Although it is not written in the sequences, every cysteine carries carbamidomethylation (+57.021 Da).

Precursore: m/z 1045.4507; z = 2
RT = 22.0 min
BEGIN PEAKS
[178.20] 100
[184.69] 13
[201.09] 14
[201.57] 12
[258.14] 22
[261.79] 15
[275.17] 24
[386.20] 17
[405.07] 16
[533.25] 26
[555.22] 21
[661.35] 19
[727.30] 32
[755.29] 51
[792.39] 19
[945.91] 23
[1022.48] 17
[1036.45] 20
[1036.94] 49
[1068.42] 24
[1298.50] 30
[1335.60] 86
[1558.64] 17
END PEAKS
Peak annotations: 275.17 = y2+ +QK | 533.25 = y4+ +EE | 661.35 = y5+ +K | 792.39 = y6+ +M | 1022.48 = y8+ +TE | 1335.60 = y11+ +PTD | 201.09 = b2+ +AE | 755.29 = b8+ | 1068.42 = b11+ +PTD | 1298.50 = b13+ +TE | 258.14 = y2-NH3+ | 386.20 = y3-H2O+ | 1036.45 = precursor-H2O++ | 1036.94 = precursor-NH3++
Interpretation: AEASSGDHPTDTEMKEEQK
Reliability: good
Other possibilities: n/a
Calculated monoisotopic mass: 2088.8906 Da
Share of listed intensity explained: 63%
Source protein: Peptidyl-prolyl cis-trans isomerase FKBP4 (FKBP4, Q02790)
Position in protein: 427-445
Organism: Homo sapiens
Precursor neutral mass: 2088.887 Da

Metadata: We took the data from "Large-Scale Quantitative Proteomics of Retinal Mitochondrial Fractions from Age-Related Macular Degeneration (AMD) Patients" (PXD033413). The sample material stems from Homo sapiens. Sample details: material: retinal pigment epithelium, organelle-enriched fraction; clinical group: early AMD (Minnesota Grading System stage 2). Cleaved with trypsin. Acquisition instrument: Orbitrap Fusion Lumos.